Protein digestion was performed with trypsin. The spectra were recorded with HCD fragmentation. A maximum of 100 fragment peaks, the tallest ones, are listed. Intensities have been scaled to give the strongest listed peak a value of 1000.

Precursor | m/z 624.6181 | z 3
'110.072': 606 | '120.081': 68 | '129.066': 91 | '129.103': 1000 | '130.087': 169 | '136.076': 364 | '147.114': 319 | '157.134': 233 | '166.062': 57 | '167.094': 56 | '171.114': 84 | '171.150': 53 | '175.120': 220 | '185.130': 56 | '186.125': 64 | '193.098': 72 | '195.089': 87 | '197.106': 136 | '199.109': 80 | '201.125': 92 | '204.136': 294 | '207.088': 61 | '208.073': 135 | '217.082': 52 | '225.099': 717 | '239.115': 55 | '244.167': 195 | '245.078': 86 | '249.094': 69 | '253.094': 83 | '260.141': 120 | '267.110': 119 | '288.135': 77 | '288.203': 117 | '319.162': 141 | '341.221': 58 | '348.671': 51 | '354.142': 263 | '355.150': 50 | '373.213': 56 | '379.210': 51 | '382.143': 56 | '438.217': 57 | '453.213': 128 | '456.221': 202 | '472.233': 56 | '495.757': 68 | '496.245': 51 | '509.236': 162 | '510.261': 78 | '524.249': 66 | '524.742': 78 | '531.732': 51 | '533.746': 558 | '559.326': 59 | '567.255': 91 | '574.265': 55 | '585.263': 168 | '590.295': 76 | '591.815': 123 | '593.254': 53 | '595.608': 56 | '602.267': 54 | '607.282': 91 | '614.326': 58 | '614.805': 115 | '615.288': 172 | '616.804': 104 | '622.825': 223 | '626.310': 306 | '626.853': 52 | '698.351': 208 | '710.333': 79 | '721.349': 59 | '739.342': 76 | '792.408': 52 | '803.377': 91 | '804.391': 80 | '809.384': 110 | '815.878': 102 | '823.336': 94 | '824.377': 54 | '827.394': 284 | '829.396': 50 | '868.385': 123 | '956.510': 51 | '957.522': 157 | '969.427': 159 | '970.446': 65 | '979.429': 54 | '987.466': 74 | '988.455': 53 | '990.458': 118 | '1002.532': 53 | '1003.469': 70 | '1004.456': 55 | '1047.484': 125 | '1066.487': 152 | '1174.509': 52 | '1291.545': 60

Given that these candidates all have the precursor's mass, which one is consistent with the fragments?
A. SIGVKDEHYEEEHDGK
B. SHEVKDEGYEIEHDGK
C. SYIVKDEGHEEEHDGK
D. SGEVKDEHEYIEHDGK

Option B. Count the b and y ions that match: 6 for A, 18 for B, 5 for C and 8 for D.

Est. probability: 99%
Ions assigned: 110.07 imm. H, 129.10 y1-H2O, 130.09 y1-NH3, 136.08 imm. Y, 147.11 y1, 186.13 y2-H2O, 197.11 a2, 204.14 y2, 207.09 b2-H2O, 225.10 b2, 319.16 y3, 348.67 b6++, 354.14 b3, 438.22 y4-H2O, 453.21 b4, 456.22 y4, 509.24 int EIEH, 524.25 y9++, 567.26 y5-H2O, 585.26 y5, 595.61 y15+++, 698.35 y6, 710.33 y12++, 809.38 y7-H2O, 815.88 y14-NH3++, 824.38 y14++, 827.39 y7, 990.46 y8, 1047.48 y9, 1174.51 b10, 1291.55 y11